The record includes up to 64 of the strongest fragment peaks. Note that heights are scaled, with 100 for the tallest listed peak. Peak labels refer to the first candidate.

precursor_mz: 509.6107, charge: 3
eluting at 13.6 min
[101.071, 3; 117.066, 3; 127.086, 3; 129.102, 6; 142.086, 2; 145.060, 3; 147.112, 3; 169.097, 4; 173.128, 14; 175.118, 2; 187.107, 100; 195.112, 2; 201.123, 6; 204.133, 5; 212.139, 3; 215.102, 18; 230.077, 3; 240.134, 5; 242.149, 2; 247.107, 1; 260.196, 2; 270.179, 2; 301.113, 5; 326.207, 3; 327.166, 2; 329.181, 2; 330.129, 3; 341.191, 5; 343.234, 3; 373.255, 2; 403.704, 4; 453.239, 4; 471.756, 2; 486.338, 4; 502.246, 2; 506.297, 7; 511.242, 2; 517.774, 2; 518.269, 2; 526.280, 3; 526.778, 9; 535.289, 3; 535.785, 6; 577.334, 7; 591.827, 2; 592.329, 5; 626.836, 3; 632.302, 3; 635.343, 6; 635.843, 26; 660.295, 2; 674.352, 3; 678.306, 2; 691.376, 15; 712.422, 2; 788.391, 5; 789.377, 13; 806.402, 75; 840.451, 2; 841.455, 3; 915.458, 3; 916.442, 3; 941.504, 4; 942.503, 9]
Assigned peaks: 147.112 y(1)+ | 204.133 y(2)+ | 341.191 y(3)+ | 840.451 y(7)+ | 941.504 y(8)+ | 535.289 y(9)++ | 591.827 y(10)++ | 635.343 y(11)++ | 145.060 b(2)+ | 129.102 y(1)-H2O+ | 187.107 y(2)-NH3+ | 526.280 y(9)-H2O++ | 240.134 b(3)-H2O+ | 327.166 b(4)-H2O+ | 117.066 a(2)+ | 329.181 int. SIQ | 101.071 imm Q
Potential peptides:
#1 GSISIQTEEKIHGK (0.99)
Mods: none
Chemical formula: C65H111N19O23
Calculated mass: 1525.8100 Da
Precursor mass error: +0.2 ppm
Explained intensity: 34%
Backbone bonds with an ion: 9 of 13
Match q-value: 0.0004
From protein: Semenogelin-2 (SEMG2, Q02383)
Species: Homo sapiens

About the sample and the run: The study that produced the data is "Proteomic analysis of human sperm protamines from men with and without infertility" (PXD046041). The sample is from Homo sapiens. The study assesses protamine isoforms and post-translational modifications in human sperm to find how they differ in infertile men with reduced sperm motility or low sperm count. Sperm from fertile normozoospermic men, infertile asthenozoospermic men and infertile oligoasthenoteratozoospermic men were analysed by top-down and bottom-up LC-MS. These bottom-up runs digest gel-isolated protamine bands with trypsin, chymotrypsin or elastase. The sample: material: sperm; extract: acid-extracted protamines, gel bands of protamine 1 and 2. The proteins had been digested by trypsin. These spectra were measured on Orbitrap Fusion Lumos.